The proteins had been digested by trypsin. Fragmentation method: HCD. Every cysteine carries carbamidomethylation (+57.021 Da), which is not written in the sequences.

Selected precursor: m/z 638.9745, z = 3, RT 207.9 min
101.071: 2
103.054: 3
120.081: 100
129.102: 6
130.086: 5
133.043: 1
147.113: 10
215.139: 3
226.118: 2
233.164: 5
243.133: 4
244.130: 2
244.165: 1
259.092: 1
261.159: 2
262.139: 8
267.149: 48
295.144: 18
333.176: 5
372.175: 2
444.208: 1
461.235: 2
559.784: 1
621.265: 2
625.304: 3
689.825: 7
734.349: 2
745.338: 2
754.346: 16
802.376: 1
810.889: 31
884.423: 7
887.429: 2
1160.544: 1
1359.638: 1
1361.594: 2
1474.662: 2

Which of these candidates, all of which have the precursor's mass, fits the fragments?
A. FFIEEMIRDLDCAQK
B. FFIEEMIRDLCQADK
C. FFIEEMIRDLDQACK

Chosen: B (FFIEEMIRDLCQADK).

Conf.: very strong, 99%
Peak assignments: 101.071 Q immonium | 120.081 F immonium | 129.102 y1-H2O | 130.086 y1-NH3 | 133.043 C(cam) immonium | 147.113 y1 | 215.139 int(IE-CO) | 233.164 int(FI-CO) | 243.133 int(IE) | 244.130 y2-H2O | 259.092 int(EE) | 261.159 int(FI) | 262.139 y2 | 267.149 a2 | 295.144 b2 | 333.176 y3 | 372.175 int(IEE) | 444.208 y4-NH3 | 461.235 y4 | 559.784 y9 2+ | 621.265 y5 | 625.304 y10 2+ | 689.825 y11 2+ | 734.349 y6 | 745.338 y12-H2O 2+ | 754.346 y12 2+ | 802.376 y13-NH3 2+ | 810.889 y13 2+ | 884.423 y14 2+